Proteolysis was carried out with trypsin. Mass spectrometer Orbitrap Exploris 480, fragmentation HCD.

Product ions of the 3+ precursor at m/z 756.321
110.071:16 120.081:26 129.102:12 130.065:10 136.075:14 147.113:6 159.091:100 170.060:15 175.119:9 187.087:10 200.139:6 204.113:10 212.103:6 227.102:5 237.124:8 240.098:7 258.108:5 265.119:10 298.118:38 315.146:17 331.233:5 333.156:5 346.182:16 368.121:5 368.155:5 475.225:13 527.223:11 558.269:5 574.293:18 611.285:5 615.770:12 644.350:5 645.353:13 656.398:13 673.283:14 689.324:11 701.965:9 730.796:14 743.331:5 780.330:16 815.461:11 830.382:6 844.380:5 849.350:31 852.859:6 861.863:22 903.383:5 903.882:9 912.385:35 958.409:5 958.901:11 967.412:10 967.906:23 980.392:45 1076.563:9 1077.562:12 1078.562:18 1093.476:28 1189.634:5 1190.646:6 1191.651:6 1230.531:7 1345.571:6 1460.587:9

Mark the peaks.
ion	m/z
y1	175.119
y3	346.182
y4	475.225
y5	574.293
y6	689.324
y7	849.350
y8	980.392
y9	1093.476
y10	1230.531
y10(2+)	615.770
y11	1345.571
y11(2+)	673.283
y12	1460.587
y12(2+)	730.796
y13(2+)	780.330
y14(2+)	861.863
y15(2+)	912.385
y14-H2O(2+)	852.859
y15-H2O(2+)	903.383
y15-NH3(2+)	903.882
y16-H2O(2+)	967.412
y16-NH3(2+)	967.906
b2-H2O	298.118
b4-H2O	527.223
int TY-CO	237.124
int TY	265.119
int WQ	315.146
int DDH	368.121
imm(H)	110.071
imm(Y)	136.075
imm(W)	159.091

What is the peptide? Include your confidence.
[Acetyl]-SWQTYVDDHLMC[Carbamidomethyl]DVEGNR
Assignment confidence: almost certain, 99%